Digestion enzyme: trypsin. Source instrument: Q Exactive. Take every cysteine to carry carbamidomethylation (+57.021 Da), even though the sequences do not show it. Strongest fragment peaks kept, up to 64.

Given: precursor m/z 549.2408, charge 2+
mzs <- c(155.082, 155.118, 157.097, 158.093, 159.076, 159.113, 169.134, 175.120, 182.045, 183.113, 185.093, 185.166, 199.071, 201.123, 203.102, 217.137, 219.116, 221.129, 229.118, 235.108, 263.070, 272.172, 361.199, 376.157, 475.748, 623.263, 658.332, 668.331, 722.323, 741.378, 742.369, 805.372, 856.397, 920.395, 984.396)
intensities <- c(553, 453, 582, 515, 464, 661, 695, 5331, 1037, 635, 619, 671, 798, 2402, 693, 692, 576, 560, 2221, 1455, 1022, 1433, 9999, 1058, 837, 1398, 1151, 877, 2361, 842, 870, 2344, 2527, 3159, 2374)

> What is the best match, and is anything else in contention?
IDM[Oxidation]VM[Oxidation]DWR
ID confidence: 99%
Alternative assignments: none

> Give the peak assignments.
158.093: y1-NH3+, 175.120: y1+, 201.123: a2+, 229.118: b2+, 263.070: internal DM[Oxidation], 361.199: y2+, 376.157: b3+, 623.263: y4+, 658.332: y5-CH4SO+, 805.372: y6-CH4SO+, 920.395: y7-CH4SO+, 984.396: y7+

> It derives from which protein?
Peptidase M11 gametolysin domain-containing protein (THAPSDRAFT_25295, B8CEA9, Thalassiosira pseudonana), residues 840 to 847.

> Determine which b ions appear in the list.
b2 and b3.

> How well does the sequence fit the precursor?
m/z calculated: 549.2414. Resulting error: -1.0 ppm.

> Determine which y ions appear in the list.
y1, y2, y4 and y7.